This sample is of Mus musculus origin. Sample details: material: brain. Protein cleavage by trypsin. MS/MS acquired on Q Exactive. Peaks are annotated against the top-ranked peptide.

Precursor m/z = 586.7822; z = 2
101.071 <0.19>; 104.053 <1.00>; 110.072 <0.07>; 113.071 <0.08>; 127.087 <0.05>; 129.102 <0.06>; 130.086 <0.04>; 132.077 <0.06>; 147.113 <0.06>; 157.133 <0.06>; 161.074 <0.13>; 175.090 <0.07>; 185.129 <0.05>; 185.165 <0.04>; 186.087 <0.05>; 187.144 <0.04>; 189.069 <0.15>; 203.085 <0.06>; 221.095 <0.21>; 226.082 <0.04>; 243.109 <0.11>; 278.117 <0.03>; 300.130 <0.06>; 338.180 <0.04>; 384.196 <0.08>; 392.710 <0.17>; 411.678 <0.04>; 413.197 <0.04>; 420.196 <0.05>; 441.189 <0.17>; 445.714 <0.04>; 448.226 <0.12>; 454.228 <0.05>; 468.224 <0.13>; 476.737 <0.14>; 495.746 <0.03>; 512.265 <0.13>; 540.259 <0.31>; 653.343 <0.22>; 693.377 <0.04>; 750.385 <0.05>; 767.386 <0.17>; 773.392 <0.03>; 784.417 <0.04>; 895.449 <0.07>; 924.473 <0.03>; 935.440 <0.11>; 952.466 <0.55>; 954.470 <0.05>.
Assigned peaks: 221.095 = y2+ +MA | 278.117 = y3+ +G | 203.085 = b2+ +AM | 441.189 = b4+ +TH | 540.259 = b5+ +V | 653.343 = b6+ +I | 767.386 = b7+ +N | 384.196 = b7++ | 895.449 = b8+ +Q | 448.226 = b8++ | 952.466 = b9+ +G | 476.737 = b9++ | 935.440 = b9-NH3+ | 468.224 = b9-NH3++ | 175.090 = a2+ | 413.197 = a4+ | 512.265 = a5+ | 924.473 = a9+ | 161.074 = int GM-CO | 186.087 = int QG | 189.069 = int GM | 243.109 = int NQ | 300.130 = int NQG | 338.180 = int THV | 101.071 = imm(Q) | 104.053 = imm(M) | 110.072 = imm(H)
Candidates, best first:
- AMTHVINQGMA (prob. 99%)
PTMs: none
Chemical formula: C48H81N15O15S2
Intensity explained: 79%
Precursor neutral mass: 1171.550 Da
Cleavage: one end was not made by the enzyme
Order not shown by the fragments: A1-M2, T3-H4, M10-A11